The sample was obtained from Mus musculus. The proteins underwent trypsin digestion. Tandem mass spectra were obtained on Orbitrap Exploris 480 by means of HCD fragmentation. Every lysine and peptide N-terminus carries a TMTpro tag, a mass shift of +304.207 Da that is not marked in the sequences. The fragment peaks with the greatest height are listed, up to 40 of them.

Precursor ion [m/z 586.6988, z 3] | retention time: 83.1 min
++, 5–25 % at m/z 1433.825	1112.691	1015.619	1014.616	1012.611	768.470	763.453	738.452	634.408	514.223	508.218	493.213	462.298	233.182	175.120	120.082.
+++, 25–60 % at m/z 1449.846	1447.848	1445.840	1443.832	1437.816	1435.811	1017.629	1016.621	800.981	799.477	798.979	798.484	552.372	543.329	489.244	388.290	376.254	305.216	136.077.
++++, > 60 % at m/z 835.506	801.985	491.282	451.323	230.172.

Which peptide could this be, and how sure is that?
ADKPWTK (0.99)

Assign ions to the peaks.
[(835.506, "y4"), (451.323, "y1"), (491.282, "b2"), (305.216, "tag ion"), (552.372, "y2"), (376.254, "b1"), (738.452, "y3"), (462.298, "b3^2"), (634.408, "y5^2")]

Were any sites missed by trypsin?
None.